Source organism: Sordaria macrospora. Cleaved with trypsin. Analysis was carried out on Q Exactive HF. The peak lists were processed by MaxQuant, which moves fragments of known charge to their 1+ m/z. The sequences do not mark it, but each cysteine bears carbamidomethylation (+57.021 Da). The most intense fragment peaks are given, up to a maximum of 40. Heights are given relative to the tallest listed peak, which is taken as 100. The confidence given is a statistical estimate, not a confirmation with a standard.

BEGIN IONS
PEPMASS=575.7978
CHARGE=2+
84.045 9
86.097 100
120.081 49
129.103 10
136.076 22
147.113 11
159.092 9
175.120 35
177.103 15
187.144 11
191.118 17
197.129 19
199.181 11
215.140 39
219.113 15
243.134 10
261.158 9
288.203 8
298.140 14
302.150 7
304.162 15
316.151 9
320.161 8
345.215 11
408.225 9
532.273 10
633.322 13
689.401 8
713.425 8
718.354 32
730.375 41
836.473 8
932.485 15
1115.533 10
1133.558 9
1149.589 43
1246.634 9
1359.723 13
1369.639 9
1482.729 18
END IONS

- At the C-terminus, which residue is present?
  R = arginine.

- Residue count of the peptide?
  It has 9 residues.

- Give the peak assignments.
  - immonium E-18, 84.045
- immonium L/I, 86.097
- immonium F, 120.081
- immonium W, 159.092
- y1, 175.120
- int TL-28, 187.144
- a2, 191.118
- int TL-18, 197.129
- int TL, 215.140
- b2, 219.113
- int EL, 243.134
- y2, 288.203
- b3-18, 302.150
- b3, 320.161
- y4, 532.273
- y5, 718.354
- y7, 932.485

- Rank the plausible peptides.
  FATLWDELR, probability 0.99